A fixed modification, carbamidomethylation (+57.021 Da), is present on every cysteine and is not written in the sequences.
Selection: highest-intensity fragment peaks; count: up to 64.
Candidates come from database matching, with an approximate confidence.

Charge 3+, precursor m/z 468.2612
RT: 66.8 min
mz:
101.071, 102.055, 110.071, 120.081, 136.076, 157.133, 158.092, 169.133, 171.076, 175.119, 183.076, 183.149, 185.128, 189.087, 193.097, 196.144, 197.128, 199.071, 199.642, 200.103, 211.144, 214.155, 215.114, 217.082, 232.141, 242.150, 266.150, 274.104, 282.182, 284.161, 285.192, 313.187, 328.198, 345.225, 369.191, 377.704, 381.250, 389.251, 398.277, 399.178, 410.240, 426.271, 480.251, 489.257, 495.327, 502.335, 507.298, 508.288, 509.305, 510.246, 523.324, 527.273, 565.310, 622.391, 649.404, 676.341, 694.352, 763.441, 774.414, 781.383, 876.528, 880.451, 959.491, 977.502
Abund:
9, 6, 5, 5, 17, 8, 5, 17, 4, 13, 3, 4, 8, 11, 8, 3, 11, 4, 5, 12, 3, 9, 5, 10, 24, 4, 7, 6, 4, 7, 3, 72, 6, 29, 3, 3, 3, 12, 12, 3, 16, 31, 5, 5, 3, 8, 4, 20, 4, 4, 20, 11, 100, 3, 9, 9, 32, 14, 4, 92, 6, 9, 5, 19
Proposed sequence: IAQIPVSEGYLGR
ID confidence: 0.80
Other possibilities: IAQLPVSEGYLGR 0.15
Observed mass: 1401.762 Da
Explained peaks for the leading candidate: 175.119 -> y1 | 232.141 -> y2 | 345.225 -> y3 | 508.288 -> y4 | 565.310 -> y5 | 694.352 -> y6 | 781.383 -> y7 | 880.451 -> y8 | 977.502 -> y9 | 489.257 -> y9++ | 185.128 -> b2 | 313.187 -> b3 | 426.271 -> b4 | 523.324 -> b5 | 622.391 -> b6 | 158.092 -> y1-NH3 | 215.114 -> y2-NH3 | 328.198 -> y3-NH3 | 676.341 -> y6-H2O | 959.491 -> y9-H2O | 480.251 -> y9-H2O++ | 157.133 -> a2 | 285.192 -> a3 | 398.277 -> a4 | 495.327 -> a5 | 169.133 -> int PV-CO | 183.149 -> int IP-CO | 189.087 -> int SE-CO | 197.128 -> int PV | 199.071 -> int SE-H2O | 200.103 -> int AQ | 211.144 -> int IP | 214.155 -> int QI-CO | 217.082 -> int SE | 242.150 -> int QI | 266.150 -> int PVS-H2O | 274.104 -> int SEG | 284.161 -> int PVS | 410.240 -> int AQIP | 101.071 -> immonium Q | 102.055 -> immonium E | 136.076 -> immonium Y
Apparently also in the isolation window: KNFHINFITLR, charge 3, m/z 468.27; its peaks: 389.251 -> y3 | 502.335 -> y4 | 527.273 -> b4 | 649.404 -> y5 | 763.441 -> y6 | 876.528 -> y7

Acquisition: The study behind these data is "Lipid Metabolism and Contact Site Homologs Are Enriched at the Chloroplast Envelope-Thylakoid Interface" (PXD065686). Origin (species): Lathyrus oleraceus. Sample details: material: chloroplast membrane fraction; extract: sucrose gradient membrane fraction, in-gel tryptic digest. Proteolysis: trypsin. Which instrument? Orbitrap Eclipse.